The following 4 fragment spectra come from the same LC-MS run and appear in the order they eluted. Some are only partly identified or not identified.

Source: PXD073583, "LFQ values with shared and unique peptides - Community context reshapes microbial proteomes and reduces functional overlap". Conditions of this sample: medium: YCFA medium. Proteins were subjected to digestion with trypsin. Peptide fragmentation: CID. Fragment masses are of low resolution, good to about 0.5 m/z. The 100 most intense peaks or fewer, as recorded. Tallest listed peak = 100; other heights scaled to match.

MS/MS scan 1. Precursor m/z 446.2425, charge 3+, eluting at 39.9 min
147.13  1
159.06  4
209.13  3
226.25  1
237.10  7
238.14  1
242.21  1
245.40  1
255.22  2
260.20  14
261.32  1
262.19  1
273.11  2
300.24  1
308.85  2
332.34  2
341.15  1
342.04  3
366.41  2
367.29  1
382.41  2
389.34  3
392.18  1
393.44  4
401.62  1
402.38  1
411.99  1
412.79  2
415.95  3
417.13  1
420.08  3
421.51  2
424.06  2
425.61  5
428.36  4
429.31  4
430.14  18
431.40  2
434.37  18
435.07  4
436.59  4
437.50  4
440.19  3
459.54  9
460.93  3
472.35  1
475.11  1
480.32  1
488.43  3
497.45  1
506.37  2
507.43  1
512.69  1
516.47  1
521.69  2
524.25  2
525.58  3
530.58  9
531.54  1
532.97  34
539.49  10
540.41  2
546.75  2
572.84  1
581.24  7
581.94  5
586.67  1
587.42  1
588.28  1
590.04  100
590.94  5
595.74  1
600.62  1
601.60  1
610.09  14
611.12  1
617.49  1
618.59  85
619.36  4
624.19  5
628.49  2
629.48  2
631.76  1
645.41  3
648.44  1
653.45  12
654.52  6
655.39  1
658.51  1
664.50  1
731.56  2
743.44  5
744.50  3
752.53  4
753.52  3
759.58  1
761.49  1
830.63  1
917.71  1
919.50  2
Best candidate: not identified

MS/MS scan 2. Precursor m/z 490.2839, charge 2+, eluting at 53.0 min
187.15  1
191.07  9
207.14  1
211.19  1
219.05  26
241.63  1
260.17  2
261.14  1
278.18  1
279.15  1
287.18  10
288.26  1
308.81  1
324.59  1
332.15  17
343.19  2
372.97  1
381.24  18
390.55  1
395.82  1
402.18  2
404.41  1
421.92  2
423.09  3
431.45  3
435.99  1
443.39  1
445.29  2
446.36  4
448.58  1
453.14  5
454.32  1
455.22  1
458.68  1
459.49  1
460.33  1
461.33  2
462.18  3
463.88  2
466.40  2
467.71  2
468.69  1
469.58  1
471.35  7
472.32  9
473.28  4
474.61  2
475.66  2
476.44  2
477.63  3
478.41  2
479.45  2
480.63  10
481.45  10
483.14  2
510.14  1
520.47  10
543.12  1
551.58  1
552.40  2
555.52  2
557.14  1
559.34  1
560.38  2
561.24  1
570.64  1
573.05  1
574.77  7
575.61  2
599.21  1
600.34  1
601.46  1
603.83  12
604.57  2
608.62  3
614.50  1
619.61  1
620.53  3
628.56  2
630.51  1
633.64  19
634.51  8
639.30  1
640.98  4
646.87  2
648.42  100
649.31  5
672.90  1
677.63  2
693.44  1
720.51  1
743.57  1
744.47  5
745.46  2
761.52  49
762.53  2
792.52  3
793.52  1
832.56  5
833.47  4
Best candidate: FALPQYLK [probable]
Molecular formula: C49H74N10O11
Error: -0.6 ppm
Protein's organism: Bos taurus
Fragment matches:
648.42	y(5)
761.52	y(6) +L
381.24	y(6) 2+
832.56	y(7) +A
219.05	b(2) +FA
332.15	b(3) +L
833.47	b(7)
744.47	y(6)-NH3
191.07	a(2)
649.31	y(5) iso1
745.46	y(6)-NH3 iso1
762.53	y(6) iso1

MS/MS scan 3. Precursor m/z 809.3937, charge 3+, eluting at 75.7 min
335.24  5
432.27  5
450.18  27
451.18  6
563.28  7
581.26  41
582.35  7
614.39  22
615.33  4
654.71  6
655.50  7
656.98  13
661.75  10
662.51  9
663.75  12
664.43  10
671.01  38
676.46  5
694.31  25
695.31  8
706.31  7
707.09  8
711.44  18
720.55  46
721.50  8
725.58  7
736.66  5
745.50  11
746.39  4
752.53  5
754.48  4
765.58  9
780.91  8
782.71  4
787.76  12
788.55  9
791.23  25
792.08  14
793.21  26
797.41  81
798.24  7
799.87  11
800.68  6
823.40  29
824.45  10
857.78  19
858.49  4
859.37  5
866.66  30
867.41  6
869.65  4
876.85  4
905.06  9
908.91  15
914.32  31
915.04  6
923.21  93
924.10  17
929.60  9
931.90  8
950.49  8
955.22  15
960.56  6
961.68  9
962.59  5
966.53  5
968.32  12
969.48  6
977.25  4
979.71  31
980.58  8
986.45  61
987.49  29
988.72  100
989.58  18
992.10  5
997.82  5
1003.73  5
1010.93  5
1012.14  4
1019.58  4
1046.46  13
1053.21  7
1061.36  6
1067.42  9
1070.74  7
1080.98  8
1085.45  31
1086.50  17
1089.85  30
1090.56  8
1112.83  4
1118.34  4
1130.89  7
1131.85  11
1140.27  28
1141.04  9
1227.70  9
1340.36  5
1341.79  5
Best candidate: no peptide assigned

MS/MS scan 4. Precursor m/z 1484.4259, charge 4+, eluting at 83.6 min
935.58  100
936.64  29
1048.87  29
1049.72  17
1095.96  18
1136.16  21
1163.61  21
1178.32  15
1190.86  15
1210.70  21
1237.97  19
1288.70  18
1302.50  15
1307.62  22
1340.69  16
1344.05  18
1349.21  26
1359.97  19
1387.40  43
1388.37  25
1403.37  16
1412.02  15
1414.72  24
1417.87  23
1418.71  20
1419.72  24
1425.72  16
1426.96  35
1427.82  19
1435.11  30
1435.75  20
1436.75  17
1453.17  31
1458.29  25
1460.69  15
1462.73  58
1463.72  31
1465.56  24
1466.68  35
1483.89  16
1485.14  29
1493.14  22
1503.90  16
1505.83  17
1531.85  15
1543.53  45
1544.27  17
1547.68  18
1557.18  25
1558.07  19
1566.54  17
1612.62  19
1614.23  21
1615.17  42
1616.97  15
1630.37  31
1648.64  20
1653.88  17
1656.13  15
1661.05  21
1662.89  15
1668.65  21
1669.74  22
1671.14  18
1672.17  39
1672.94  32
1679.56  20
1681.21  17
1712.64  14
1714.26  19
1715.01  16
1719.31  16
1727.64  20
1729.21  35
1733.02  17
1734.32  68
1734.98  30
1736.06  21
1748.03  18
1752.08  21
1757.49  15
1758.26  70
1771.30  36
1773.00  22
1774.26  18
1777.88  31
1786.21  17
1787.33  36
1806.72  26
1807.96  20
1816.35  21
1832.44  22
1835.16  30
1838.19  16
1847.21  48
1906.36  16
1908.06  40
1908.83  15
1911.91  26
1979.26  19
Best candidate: none found